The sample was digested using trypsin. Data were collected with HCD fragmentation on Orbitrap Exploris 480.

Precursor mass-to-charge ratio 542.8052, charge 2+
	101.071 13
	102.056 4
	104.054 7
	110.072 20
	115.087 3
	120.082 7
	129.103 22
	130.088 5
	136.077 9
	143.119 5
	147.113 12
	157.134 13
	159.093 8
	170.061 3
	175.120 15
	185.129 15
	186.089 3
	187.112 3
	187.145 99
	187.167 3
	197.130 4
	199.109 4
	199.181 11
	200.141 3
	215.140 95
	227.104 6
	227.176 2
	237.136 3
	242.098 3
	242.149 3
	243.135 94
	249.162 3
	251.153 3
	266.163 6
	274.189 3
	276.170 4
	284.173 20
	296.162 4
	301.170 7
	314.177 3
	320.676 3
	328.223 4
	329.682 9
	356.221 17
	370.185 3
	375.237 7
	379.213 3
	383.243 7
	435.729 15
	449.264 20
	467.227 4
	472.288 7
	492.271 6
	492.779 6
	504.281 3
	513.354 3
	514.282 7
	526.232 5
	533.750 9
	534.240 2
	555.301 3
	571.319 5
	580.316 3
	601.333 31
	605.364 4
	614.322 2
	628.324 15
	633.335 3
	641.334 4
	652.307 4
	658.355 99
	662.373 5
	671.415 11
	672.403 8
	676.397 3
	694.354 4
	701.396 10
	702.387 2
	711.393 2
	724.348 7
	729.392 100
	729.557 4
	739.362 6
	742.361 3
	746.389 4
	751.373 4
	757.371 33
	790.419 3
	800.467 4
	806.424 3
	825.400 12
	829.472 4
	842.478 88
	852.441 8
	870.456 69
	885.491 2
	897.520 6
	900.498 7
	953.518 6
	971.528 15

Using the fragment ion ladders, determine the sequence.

The precursor at m/z 542.8052 with charge 2+ has a neutral mass of 1083.596 Da.

For the y series, read from the C-terminus and start from water plus a proton (19.018):
y1 175.120: +156.102 = R
y2 274.189: +99.069 = V
y3 375.237: +101.048 = T
y4 504.281: +129.044 = E
y5 601.333: +97.052 = P
y6 658.355: +57.022 = G
y7 729.392: +71.037 = A
y8 842.478: +113.086 = L/I
y9 971.528: +129.050 = E
Subtract the last y ion from the whole peptide (MH+): 113.08 = L/I

b ions read from the N-terminal end; the starting point is a proton (1.007):
b2 243.135: +242.128 = a mass that would fit E + L/I, or K + N
b3 356.221: +113.086 = L/I

The matched peptide is LELAGPETVR, calculated mass 1083.592 Da. The masses do not tell L from I, so that choice is not read from the ladders.

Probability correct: 0.99
Assignments: [(729.392, "y7"), (658.355, "y6"), (215.140, "a2"), (243.135, "b2"), (842.478, "y8"), (601.333, "y5"), (356.221, "b3"), (175.120, "y1"), (971.528, "y9"), (185.129, "int. LA"), (157.134, "int. LA-CO"), (329.682, "y6++"), (375.237, "y3"), (301.170, "y5++"), (953.518, "y9-H2O"), (227.104, "int. PE"), (102.056, "imm. E"), (199.109, "int. PE-CO"), (641.334, "y6-NH3"), (328.223, "a3"), (504.281, "y4"), (320.676, "y6-H2O++"), (242.149, "int. LAG"), (274.189, "y2")]
Likely also present: TLLENMVHK/2 at m/z 542.80, with y1 147.113, y2 284.173, y3 383.243, y4 514.282, y5 628.324, y6 757.371, y7 870.456